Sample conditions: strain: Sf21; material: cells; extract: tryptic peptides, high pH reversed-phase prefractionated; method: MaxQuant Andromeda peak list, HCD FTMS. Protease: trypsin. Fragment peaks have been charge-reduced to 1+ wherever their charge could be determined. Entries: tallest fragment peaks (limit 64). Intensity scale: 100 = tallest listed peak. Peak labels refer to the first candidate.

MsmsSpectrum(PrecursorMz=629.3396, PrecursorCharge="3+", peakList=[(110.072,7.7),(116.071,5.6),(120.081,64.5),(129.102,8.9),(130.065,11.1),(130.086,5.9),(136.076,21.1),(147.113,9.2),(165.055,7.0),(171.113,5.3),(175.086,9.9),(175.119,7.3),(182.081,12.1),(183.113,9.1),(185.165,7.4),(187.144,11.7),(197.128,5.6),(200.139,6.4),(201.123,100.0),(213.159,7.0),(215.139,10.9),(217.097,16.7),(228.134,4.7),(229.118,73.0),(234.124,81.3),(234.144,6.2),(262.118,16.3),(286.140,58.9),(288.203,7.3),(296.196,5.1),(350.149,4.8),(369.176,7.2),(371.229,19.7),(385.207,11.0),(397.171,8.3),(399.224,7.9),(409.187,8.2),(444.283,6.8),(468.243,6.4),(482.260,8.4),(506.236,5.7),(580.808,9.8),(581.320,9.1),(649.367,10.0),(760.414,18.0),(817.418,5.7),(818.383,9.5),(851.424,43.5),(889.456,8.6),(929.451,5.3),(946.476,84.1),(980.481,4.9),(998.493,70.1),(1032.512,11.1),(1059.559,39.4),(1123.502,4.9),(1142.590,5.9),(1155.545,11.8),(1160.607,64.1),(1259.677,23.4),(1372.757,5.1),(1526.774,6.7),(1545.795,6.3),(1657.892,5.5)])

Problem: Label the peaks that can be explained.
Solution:
ion	m/z
y1 +K	147.113
y2 +S	234.144
y4 +PL	444.283
y6 +C(+57.02)R	760.414
y7 +E	889.456
y8 +G	946.476
y9 +I	1059.559
y10 +T	1160.607
y10++	580.808
y11 +V	1259.677
y12 +I	1372.757
y15 +LGD	1657.892
b2 +VE	229.118
b4 +LG	399.224
y1-H2O	129.102
y1-NH3	130.086
y8-NH3	929.451
y10-H2O	1142.590
a2	201.123
a4	371.229
int. LG	171.113
int. IV-CO	185.165
int. TI-CO	187.144
int. TI-H2O	197.128
int. IV	213.159
int. TI	215.139
int. LGD	286.140
int. GDIV	385.207

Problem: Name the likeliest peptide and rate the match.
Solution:
1) VELGDIVTIGEC(+57.02)RPLSK [high, 98%]

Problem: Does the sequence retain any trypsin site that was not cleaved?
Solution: Zero.